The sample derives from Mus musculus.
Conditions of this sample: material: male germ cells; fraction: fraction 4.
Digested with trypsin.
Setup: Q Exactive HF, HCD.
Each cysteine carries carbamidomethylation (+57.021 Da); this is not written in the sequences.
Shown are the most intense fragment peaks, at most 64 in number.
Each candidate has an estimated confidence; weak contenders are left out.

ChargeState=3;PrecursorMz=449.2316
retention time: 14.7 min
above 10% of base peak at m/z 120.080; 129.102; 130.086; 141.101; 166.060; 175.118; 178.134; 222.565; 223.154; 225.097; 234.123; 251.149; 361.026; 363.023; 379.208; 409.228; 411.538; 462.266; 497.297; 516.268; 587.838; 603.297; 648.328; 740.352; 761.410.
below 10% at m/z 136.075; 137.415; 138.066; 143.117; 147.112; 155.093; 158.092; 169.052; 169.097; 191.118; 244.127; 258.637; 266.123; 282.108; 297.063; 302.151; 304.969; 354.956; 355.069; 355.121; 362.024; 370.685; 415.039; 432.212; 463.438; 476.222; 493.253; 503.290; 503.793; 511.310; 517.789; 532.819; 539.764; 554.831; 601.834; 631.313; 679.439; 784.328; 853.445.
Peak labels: y1 +R 175.118, y4 +HGF 516.268, y4++ 258.637, y5 +S 603.297, y5++ 302.151, y6 +H 740.352, y6++ 370.685, y7 +I 853.445, y10+++ +HQN 411.538, b2 +IH 251.149, b3 +Q 379.208, b4 +N 493.253, y1-NH3 158.092, y9-NH3++ 539.764, b4-NH3 476.222, a2 223.154, immonium F 120.080
Best match: IHQNIHSHGFR, 99%
Mods: none
Calculated mass: 1344.6800 Da
Error: -5.2 ppm
Organism: Mus musculus
Residues the ladder does not order: H8-F10